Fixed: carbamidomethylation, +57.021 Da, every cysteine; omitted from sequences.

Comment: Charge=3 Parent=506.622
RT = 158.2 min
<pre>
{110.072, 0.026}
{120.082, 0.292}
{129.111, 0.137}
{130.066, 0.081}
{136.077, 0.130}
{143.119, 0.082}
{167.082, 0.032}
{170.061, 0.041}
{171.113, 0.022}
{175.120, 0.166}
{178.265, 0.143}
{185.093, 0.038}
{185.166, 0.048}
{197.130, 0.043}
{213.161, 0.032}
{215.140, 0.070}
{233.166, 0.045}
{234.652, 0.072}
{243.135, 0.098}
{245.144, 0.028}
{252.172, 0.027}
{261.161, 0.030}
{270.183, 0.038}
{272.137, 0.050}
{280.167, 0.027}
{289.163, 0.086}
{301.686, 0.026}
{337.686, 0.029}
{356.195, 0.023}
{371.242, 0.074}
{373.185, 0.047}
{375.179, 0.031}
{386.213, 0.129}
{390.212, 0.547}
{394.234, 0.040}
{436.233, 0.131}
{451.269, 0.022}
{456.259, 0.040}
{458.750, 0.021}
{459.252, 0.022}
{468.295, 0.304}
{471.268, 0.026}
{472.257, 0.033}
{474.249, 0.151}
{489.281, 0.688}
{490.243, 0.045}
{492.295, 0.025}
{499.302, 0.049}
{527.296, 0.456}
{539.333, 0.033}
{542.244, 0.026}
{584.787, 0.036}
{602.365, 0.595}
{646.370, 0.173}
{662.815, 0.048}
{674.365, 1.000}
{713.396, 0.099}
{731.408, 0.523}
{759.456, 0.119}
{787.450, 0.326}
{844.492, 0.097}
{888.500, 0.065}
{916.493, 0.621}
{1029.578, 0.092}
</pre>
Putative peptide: RDLAAFLELVTNR
Assignment confidence: very strong, 99%
Other contenders: -
Elemental formula: C67H112N20O20
Backbone bonds with an ion: 10 of 12
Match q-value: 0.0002
Identified fragments:
  120.082 imm F
  175.120 y(1)
  185.166 internal LV-CO
  213.161 internal LV
  215.140 internal LE-CO
  233.166 internal FL-CO
  243.135 internal LE
  245.144 y(4)²⁺
  261.161 internal FL
  272.137 b(2)
  289.163 y(2)
  301.686 y(5)²⁺
  337.686 b(6)²⁺
  373.185 y(3)-NH3
  390.212 y(3)
  456.259 b(4)
  458.750 b(8)²⁺
  459.252 b(8)²⁺ isotope
  471.268 y(4)-H2O
  472.257 y(4)-NH3
  489.281 y(4)
  499.302 a(5)
  527.296 b(5)
  602.365 y(5)
  646.370 a(6)
  674.365 b(6)
  713.396 y(6)-H2O
  731.408 y(6)
  759.456 a(7)
  787.450 b(7)
  844.492 y(7)
  888.500 a(8)
  916.493 b(8)
  1029.578 b(9)

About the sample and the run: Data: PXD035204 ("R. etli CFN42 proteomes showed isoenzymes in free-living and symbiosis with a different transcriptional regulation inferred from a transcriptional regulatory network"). Origin (species): Rhizobium etli CFN 42. Conditions of this sample: strain: CFN42; material: bacteroids from root nodules; setting: symbiosis with Phaseolus vulgaris; time: 18 days post-inoculation. Peptides were produced with trypsin as the protease. Instrument and fragmentation method: LTQ, HCD.